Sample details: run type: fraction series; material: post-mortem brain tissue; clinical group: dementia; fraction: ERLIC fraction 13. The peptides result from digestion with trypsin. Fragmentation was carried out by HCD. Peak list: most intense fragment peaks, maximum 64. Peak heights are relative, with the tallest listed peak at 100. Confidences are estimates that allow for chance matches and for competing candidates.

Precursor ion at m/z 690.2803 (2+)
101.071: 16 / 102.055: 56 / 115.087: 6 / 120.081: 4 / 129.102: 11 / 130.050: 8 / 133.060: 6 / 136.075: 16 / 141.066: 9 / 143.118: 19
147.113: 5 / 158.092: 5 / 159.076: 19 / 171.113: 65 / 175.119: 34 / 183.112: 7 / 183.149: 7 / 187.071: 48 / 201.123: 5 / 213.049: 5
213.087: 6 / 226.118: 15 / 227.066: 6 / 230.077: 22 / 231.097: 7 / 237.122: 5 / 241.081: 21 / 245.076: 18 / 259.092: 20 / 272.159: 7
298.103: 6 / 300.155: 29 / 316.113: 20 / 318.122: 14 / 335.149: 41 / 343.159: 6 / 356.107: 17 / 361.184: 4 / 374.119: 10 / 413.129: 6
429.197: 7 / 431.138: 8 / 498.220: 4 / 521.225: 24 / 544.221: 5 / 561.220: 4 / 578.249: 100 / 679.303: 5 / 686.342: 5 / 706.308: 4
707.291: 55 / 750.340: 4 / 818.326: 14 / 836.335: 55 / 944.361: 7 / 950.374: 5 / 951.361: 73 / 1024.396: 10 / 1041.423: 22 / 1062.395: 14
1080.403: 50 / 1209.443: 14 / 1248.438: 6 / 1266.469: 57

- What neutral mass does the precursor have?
  1378.546 Da = 2 × (m/z − 1.00728).

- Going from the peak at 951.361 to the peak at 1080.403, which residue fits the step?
  Between the peaks lies a gap of 129.042, matching glutamate (E), for which the residue mass is 129.043.

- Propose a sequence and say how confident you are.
  LGEEDEQ(deam)GWC(cam)R [0.99]

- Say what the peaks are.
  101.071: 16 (unknown) / 102.055: 56 (imm E) / 115.087: 6 (unknown) / 120.081: 4 (unknown) / 129.102: 11 (unknown) / 130.050: 8 (unknown) / 133.060: 6 (unknown) / 136.075: 16 (unknown) / 141.066: 9 (unknown) / 143.118: 19 (a2)
147.113: 5 (unknown) / 158.092: 5 (y1-NH3) / 159.076: 19 (GE-CO internal) / 171.113: 65 (b2) / 175.119: 34 (y1) / 183.112: 7 (unknown) / 183.149: 7 (unknown) / 187.071: 48 (GE internal) / 201.123: 5 (unknown) / 213.049: 5 (unknown)
213.087: 6 (unknown) / 226.118: 15 (unknown) / 227.066: 6 (ED-H2O internal) / 230.077: 22 (unknown) / 231.097: 7 (EE-CO internal) / 237.122: 5 (unknown) / 241.081: 21 (EE-H2O internal) / 245.076: 18 (ED internal) / 259.092: 20 (EE internal) / 272.159: 7 (a3)
298.103: 6 (GEE-H2O internal) / 300.155: 29 (b3) / 316.113: 20 (GEE internal) / 318.122: 14 (y2-NH3) / 335.149: 41 (y2) / 343.159: 6 (unknown) / 356.107: 17 (EED-H2O internal) / 361.184: 4 (unknown) / 374.119: 10 (EED internal) / 413.129: 6 (unknown)
429.197: 7 (b4) / 431.138: 8 (GEED internal) / 498.220: 4 (unknown) / 521.225: 24 (y3) / 544.221: 5 (b5) / 561.220: 4 (y4-NH3) / 578.249: 100 (y4) / 679.303: 5 (unknown) / 686.342: 5 (unknown) / 706.308: 4 (unknown)
707.291: 55 (y5) / 750.340: 4 (unknown) / 818.326: 14 (y6-H2O) / 836.335: 55 (y6) / 944.361: 7 (unknown) / 950.374: 5 (unknown) / 951.361: 73 (y7) / 1024.396: 10 (unknown) / 1041.423: 22 (unknown) / 1062.395: 14 (y8-H2O)
1080.403: 50 (y8) / 1209.443: 14 (y9) / 1248.438: 6 (unknown) / 1266.469: 57 (y10)